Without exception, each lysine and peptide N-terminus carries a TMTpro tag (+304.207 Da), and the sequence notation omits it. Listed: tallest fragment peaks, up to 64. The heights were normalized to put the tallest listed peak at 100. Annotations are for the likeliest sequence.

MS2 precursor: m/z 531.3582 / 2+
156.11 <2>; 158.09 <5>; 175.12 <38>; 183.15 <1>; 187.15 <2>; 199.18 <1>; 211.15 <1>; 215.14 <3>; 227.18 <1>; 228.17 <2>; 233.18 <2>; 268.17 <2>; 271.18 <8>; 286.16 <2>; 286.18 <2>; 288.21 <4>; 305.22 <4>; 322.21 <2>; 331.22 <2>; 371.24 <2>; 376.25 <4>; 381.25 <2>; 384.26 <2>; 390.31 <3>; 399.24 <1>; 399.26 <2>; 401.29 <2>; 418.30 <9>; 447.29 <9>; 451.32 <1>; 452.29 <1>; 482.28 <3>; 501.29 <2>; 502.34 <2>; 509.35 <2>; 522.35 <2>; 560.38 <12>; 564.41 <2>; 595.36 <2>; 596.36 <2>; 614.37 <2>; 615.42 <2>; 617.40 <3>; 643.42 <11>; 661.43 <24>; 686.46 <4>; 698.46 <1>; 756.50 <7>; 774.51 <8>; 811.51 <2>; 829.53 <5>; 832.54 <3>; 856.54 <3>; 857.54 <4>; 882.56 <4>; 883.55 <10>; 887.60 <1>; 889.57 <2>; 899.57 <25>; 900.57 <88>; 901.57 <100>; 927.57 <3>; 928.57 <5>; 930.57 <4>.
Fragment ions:
* 175.12 = y1 +R
* 288.21 = y2 +I
* 401.29 = y3 +I
* 502.34 = y4 +T
* 615.42 = y5 +L
* 686.46 = y6 +A
* 376.25 = b1 +A
* 447.29 = b2 +A
* 560.38 = b3 +L
* 661.43 = b4 +T
* 774.51 = b5 +I
* 887.60 = b6 +I
* 158.09 = y1-17
* 271.18 = y2-17
* 384.26 = y3-17
* 643.42 = b4-18
* 756.50 = b5-18
* 522.35 = prec-18^2
* 268.17 = internal-ALT-18
* 286.18 = internal-ALT
* 399.26 = internal-ALTI
* 305.22 = whole tag
Best candidate: AALTIIR
Posterior probability: 0.50
Runners-up: AAITILR, probability 0.50
Observed mass: 1060.702 Da

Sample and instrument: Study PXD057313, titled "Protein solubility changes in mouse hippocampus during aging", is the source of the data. Species: Mus musculus. Sample details: run type: fraction series; material: hippocampus; fraction: 8. Cleaved with trypsin. Fragment spectra were generated by HCD and measured on Orbitrap Exploris 480.